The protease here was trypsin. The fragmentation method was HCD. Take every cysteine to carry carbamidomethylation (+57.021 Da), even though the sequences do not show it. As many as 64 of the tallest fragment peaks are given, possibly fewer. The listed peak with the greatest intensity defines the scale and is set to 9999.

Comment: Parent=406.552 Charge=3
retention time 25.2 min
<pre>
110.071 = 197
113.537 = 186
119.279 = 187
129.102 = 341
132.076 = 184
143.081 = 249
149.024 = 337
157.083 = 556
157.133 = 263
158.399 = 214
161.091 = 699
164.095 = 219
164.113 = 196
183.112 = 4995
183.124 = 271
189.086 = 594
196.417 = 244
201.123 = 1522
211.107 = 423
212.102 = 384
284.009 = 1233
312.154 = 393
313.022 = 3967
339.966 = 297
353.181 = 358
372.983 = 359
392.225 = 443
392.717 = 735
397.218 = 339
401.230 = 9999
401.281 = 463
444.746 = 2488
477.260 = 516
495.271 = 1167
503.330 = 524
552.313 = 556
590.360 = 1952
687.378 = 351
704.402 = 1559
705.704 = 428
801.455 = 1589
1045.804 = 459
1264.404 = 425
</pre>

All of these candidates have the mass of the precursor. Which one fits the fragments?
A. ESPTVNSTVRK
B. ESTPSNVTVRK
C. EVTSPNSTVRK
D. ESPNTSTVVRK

Answer C: EVTSPNSTVRK.

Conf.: 0.99
Fragment annotation: {"129.102": "y1-H2O", "161.091": "int TS-CO", "189.086": "int TS", "201.123": "a2", "211.107": "b2-H2O", "212.102": "int PN", "312.154": "b3-H2O", "392.225": "y7-H2O++", "392.717": "y7-NH3++", "401.230": "y7++", "444.746": "y8++", "495.271": "y9++", "503.330": "y4", "590.360": "y5", "687.378": "y6-NH3", "704.402": "y6", "801.455": "y7"}